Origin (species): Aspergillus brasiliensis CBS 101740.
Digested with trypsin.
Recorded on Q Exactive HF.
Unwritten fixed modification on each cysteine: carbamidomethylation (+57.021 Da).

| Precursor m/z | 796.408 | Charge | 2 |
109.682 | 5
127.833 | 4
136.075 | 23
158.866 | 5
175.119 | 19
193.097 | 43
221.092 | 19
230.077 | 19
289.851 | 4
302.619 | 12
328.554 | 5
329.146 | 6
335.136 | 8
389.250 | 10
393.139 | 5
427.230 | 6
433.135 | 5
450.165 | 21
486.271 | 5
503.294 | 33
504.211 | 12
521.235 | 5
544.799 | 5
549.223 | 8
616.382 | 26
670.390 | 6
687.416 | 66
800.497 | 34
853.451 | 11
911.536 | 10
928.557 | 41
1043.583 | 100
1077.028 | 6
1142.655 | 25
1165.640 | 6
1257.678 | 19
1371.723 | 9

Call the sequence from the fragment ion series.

Converting the precursor at m/z 796.408 (2+) to neutral mass gives 1590.801 Da.

Reading the y ions from the C-terminus, with water plus a proton (19.018) as the start:
y1 175.119: +156.101 = R
y3 389.250: +214.131 = possibly L/I + T
y4 503.294: +114.044 = N
y5 616.382: +113.088 = L/I
y6 687.416: +71.034 = A
y7 800.497: +113.081 = L/I
y8 928.557: +128.060 = Q
y9 1043.583: +115.026 = D
y10 1142.655: +99.072 = V
y11 1257.678: +115.023 = D
y12 1371.723: +114.045 = N
Last y ion to whole peptide (MH+): 220.09 = possibly G + Y

b ions read from the N-terminal end; the starting point is a proton (1.007):
b2 221.092: +220.085 = possibly G + Y
b3 335.136: +114.044 = N
b4 450.165: +115.029 = D
b5 549.223: +99.058 = V

What the steps support is [220.085 Da]NDVDQLALN[214.131 Da]R; they leave the rest open. Each L may be isoleucine.

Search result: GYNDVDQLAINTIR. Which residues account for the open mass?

220.085 Da is GY, whose residues add up to 220.085.
214.131 Da is TI, whose residues add up to 214.132.
Peptide mass: 1590.800 Da (calculated).

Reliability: high
Annotated peaks: y9 at 1043.583; y6 at 687.416; a2 at 193.097; y8 at 928.557; y7 at 800.497; y4 at 503.294; y5 at 616.382; y10 at 1142.655; Imm-Y at 136.075; b4 at 450.165; b2 at 221.092; y11 at 1257.678; y1 at 175.119; internal ND at 230.077; y8-NH3 at 911.536; y3 at 389.250; y12 at 1371.723; b3 at 335.136; b5 at 549.223; y6-NH3 at 670.390; internal NDV at 329.146; b4-NH3 at 433.135; internal YND at 393.139; y4-NH3 at 486.271; a5 at 521.235